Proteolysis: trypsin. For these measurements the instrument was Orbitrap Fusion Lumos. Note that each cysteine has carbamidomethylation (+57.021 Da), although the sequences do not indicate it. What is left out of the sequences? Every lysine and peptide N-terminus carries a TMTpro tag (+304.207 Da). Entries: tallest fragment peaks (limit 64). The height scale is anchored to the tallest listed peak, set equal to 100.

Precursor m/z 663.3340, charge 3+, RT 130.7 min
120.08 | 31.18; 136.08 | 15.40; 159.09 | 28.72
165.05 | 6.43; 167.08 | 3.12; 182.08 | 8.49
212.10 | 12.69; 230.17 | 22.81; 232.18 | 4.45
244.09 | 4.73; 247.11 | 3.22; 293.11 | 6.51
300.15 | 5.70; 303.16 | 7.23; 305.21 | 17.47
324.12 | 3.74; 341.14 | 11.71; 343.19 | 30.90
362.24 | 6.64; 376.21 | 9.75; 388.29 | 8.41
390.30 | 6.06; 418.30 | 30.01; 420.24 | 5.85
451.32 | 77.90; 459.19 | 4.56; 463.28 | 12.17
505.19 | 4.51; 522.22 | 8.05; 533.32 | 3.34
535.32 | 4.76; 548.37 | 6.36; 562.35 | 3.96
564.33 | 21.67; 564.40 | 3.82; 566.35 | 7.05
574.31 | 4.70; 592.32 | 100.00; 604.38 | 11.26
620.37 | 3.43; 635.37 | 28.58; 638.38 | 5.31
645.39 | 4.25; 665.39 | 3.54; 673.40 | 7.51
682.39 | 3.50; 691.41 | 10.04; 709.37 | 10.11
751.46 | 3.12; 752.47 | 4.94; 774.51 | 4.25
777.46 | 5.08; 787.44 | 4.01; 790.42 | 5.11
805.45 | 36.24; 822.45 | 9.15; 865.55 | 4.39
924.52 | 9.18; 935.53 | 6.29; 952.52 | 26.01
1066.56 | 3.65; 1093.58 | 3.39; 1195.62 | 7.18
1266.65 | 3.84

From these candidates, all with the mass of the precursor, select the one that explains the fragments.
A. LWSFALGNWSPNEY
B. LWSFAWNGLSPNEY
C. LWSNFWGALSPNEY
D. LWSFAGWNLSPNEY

LWSNFWGALSPNEY, candidate C. How many b and y ions match? 5 for A, 6 for B, 9 for C and 6 for D.

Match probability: 0.99
Ion assignments: 182.08 (y1), 522.22 (y4), 418.30 (b1), 604.38 (b2), 691.41 (b3), 805.45 (b4), 952.52 (b5), 1195.62 (b7), 1266.65 (b8), 293.11 (y2-18), 505.19 (y4-17), 673.40 (b3-18), 787.44 (b4-18), 390.30 (a1), 777.46 (a4), 924.52 (a5), 341.14 (int PNE), 120.08 (F immonium), 136.08 (Y immonium), 159.09 (W immonium), 305.21 (tag ion)